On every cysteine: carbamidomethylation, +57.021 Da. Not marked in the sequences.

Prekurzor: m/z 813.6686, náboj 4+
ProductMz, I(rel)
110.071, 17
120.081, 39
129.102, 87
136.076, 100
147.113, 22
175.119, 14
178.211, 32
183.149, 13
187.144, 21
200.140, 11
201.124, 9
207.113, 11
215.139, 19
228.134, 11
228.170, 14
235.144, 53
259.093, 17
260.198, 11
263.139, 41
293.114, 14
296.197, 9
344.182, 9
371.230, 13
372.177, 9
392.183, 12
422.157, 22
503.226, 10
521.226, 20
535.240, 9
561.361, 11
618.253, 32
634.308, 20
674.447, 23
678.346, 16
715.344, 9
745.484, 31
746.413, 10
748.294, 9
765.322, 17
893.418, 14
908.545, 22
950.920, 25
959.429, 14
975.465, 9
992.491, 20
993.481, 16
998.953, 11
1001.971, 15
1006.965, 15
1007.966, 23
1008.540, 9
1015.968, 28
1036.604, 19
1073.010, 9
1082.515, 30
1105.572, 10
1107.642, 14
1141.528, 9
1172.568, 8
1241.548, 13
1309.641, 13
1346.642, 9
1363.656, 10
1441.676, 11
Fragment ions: none
Best match: unknown
Observed mass: 3250.645 Da

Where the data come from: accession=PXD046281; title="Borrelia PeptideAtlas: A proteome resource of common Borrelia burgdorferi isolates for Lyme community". Organism of origin: Borreliella burgdorferi. Experimental condition: run type: fraction series; strain: B31-5A4; extract: total proteome, high pH reversed-phase fractionation; fraction: fraction 9.